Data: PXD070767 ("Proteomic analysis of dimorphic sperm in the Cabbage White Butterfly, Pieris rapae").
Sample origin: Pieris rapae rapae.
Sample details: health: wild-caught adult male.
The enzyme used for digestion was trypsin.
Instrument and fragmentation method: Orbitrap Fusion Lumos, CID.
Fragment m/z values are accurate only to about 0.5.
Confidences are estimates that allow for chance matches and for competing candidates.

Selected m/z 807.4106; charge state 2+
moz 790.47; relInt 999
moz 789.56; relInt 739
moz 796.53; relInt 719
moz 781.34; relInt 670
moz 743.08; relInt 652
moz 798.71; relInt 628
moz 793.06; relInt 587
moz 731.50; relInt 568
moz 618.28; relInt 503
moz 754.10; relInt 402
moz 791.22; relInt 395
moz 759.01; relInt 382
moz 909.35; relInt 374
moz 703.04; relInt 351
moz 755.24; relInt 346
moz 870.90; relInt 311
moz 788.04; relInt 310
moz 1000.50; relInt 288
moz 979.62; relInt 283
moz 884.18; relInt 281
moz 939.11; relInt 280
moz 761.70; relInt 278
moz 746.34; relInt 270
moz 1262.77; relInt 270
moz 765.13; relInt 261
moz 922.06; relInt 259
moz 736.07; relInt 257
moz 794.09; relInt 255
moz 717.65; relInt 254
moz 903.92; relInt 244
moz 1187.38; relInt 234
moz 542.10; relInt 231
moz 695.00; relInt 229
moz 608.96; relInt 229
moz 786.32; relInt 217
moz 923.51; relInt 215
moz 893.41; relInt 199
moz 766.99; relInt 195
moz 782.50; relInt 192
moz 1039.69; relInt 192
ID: IISLDYQYSQQQK
Estimated probability: 0.90
Elemental formula: C72H112N18O24; Monoisotopic mass: 1612.8097 Da; Precursor error: -1.9 ppm; Matched intensity: 19%; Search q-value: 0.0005; Observed mass: 1612.807 Da; Stretches of unproven order: I1-L4, S9-K13
Peaks accounted for: 618.28 y5, 781.34 y6 +Y, 909.35 y7 +Q, 1187.38 y9 +DY, 542.10 b5, 798.71 prec-H2O 2+, 782.50 y6 13C